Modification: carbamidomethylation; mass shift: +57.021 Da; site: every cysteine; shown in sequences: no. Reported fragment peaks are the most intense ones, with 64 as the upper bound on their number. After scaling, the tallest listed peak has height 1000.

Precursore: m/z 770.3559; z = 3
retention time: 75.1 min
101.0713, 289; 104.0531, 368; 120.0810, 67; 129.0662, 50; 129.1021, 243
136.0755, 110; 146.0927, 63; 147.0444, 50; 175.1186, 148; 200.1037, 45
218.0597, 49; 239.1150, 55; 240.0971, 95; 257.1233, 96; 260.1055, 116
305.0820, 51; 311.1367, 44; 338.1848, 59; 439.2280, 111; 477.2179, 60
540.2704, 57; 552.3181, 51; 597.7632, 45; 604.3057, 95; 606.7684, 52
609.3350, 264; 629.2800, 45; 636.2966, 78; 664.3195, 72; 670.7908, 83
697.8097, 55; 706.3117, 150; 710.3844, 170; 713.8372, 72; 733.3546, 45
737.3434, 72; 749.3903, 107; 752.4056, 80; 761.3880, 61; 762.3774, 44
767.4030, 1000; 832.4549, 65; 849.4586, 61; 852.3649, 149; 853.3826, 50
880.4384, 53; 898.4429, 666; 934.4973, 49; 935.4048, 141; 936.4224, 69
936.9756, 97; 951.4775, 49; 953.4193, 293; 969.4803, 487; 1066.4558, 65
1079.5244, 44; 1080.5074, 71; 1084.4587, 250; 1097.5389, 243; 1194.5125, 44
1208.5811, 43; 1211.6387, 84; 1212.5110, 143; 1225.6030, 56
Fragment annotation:
101.0713  imm. Q
104.0531  imm. M
136.0755  imm. Y
175.1186  y1
200.1037  internal-QA
257.1233  internal-QQ
260.1055  internal-MQ
338.1848  y2
439.2280  y3
477.2179  b8^2
540.2704  y10-H2O^2
552.3181  y4
597.7632  b10-H2O^2
604.3057  y11-H2O^2
606.7684  b10^2
609.3350  y5
636.2966  b5
670.7908  b11^2
706.3117  b12^2
710.3844  y6
737.3434  b6
749.3903  y7-H2O
767.4030  y7
852.3649  b7
880.4384  y8-H2O
898.4429  y8
935.4048  b8-H2O
951.4775  y9-H2O
953.4193  b8
969.4803  y9
1066.4558  b9-H2O
1079.5244  y10-H2O
1080.5074  y10-NH3
1084.4587  b9
1097.5389  y10
1194.5125  b10-H2O
1208.5811  y11-NH3
1212.5110  b10
1225.6030  y11
Candidates:
- KTENYTDTMQQAMGTGLTYR - 99%
Modifications: none; Calculated mass: 2308.0464 Da; Precursor mass error: -0.2 ppm; Share of listed intensity explained: 79%; Bond coverage: 15 of 19; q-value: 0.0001; Residues the ladder does not order: K1-Y5

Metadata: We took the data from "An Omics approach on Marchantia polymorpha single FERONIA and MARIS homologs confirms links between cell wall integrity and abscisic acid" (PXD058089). Material from Marchantia polymorpha was analysed. Conditions of this sample: run type: fraction series; material: thallus with rhizoids; pooled conditions: Tak-1, Tak-2, Mpfer-1, Mpmri-1; extract: strong cation exchange fractionation; fraction: SCX fraction 7. Proteolysis was carried out with trypsin. Spectra from Q Exactive Plus, fragmentation method HCD.